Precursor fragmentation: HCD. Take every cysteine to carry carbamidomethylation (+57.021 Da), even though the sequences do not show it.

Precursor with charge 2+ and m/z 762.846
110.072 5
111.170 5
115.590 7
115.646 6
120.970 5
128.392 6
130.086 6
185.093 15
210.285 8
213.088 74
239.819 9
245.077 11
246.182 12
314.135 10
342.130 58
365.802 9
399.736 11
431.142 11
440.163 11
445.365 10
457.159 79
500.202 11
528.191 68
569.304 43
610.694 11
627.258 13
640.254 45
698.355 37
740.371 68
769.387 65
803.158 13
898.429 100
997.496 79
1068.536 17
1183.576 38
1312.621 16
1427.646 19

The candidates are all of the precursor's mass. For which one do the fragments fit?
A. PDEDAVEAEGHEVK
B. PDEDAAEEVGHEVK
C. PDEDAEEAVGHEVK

A, PDEDAVEAEGHEVK. Matched b and y ion counts: 16 for A, 12 for B and 12 for C.

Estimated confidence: 99%
Annotated peaks:
mz,ion
246.182,y2
569.304,y5
698.355,y6
769.387,y7
898.429,y8
997.496,y9
1068.536,y10
1183.576,y11
1312.621,y12
1427.646,y13
213.088,b2
342.130,b3
457.159,b4
528.191,b5
627.258,b6
640.254,b12 2+
130.086,y1-NH3
185.093,a2
314.135,a3
500.202,a5
245.077,int(DE)
431.142,int(DEDA)
110.072,imm. H